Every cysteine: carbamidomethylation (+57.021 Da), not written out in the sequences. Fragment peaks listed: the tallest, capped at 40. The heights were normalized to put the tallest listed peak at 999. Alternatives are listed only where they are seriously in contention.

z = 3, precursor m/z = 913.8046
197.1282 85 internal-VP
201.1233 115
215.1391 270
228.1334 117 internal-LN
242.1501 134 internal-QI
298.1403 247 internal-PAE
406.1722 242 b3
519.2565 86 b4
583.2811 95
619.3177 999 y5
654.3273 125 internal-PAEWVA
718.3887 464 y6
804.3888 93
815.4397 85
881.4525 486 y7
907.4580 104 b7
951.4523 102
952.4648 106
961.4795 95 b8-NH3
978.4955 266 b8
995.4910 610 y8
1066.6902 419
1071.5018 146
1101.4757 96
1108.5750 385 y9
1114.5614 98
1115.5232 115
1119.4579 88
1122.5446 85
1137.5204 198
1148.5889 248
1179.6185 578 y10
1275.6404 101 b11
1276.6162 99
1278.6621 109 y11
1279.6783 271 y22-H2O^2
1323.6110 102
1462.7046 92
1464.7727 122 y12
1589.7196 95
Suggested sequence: YNQIQLFAPAEWVALNYVPFAER
How sure: high
Competing matches: none in contention
PTMs: none; Formula: C131H187N31O34; Monoisotopic mass: 2738.3857 Da; Intensity explained: 67%; Cleavages seen: 12 of 22; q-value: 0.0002; Source protein: Protein MON2 homolog (Mon2, Q80TL7); Residues: 1388-1410; Species: Mus musculus; Observed mass: 2738.392 Da

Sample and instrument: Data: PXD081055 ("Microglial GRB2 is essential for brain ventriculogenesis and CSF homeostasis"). Source species: Mus musculus. Sample conditions: material: whole brain; genotype: wild type (Grb2 fl/fl control). enzyme=trypsin. Setup: Q Exactive Plus, HCD.